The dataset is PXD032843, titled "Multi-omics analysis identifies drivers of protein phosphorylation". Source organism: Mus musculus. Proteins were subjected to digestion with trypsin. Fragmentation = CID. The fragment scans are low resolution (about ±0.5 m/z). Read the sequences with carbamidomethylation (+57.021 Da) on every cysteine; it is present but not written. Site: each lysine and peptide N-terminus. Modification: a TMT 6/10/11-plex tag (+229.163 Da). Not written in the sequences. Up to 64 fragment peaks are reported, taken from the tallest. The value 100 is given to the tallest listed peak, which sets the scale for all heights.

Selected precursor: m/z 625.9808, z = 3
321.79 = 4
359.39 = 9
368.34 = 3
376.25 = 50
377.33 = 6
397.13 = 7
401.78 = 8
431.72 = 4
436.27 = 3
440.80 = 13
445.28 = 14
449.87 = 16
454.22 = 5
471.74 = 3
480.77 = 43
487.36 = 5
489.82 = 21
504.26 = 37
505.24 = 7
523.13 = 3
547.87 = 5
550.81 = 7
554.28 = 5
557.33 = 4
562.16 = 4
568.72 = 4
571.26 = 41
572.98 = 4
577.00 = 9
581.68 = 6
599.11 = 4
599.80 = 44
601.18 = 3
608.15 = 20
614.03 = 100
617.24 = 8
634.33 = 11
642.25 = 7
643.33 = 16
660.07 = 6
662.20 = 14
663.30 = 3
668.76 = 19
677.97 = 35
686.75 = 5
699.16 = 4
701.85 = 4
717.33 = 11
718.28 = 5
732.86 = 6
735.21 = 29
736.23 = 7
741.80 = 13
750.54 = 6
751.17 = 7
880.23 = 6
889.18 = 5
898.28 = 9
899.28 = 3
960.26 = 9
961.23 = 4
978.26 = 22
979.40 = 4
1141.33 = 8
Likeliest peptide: S[+79.9663]PPATGSAYGSSQK
Posterior probability: 0.55
Runners-up: SPPAT[+79.9663]GSAYGSSQK 0.35; SPPATGS[+79.9663]AYGSSQK 0.05
The site of the modification is ambiguous.
Protein's organism: Mus musculus
Peaks accounted for (first sequence): 376.25: y1; 599.80: b10(2+); 480.77: b8-H2O(2+); 571.26: b9(2+); 504.26: y2; 677.97: b12-H2O(2+); 735.21: y5; 978.26: b8; 489.82: b8(2+); 608.15: y10(2+); 643.33: y11(2+) or b11(2+); 449.87: y6(2+); 662.20: b4; 445.28: b7-H2O(2+); 741.80: b13-H2O(2+); 440.80: b8-H3PO4(2+); 717.33: y5-H2O; 634.33: b11-H2O(2+) or y11-H2O(2+); 898.28: y6; 960.26: b8-H2O; 1141.33: b9; 397.13: b1; 550.81: b10-H3PO4(2+); 505.24: y2+i; 736.23: y5+i; 377.33: y1+i; 686.75: b12(2+); 454.22: b7(2+); 979.40: b8+i; 557.33: y9(2+); 701.85: b13-H3PO4(2+); 961.23: b8-H2O+i; 663.30: b4+i; 899.28: y6+i